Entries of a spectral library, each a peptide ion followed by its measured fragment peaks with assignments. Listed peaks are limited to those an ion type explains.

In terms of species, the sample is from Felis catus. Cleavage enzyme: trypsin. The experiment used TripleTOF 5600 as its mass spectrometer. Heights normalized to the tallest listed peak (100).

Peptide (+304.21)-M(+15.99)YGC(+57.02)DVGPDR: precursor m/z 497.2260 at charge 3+
112.089 18% "R-17 immonium", 133.043 40% "C(cam) immonium", 136.073 100% "Y immonium", 175.120 74% "y1", 370.173 23% "y3-17", 387.196 33% "y3", 444.217 81% "y4", 452.254 18% "b1"
608.333 15% "b3-64", 658.304 51% "y6", 875.375 52% "y8", 1038.443 22% "y9"
Posterior probability: 99%

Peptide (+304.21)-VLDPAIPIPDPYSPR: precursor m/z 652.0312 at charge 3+
136.076 13% "Y immonium", 158.091 3% "y1-17", 175.119 8% "y1", 183.150 16% "int(IP-28)", 185.092 5% "int(SP)", 211.146 3% "int(IP)", 213.086 5% "int(DP)", 255.146 10% "y2-17"
272.173 5% "y2", 342.175 4% "y3-17", 404.280 22% "b1", 517.362 11% "b2", 522.270 5% "y4", 602.298 6% "y5-17", 619.320 100% "y5", 620.327 10% "y5+i"
632.392 54% "b3", 729.439 7% "b4", 772.482 7% "a5", 800.487 27% "b5", 831.396 24% "y7", 913.568 7% "b6", 1041.548 11% "y9"
Posterior probability: 99%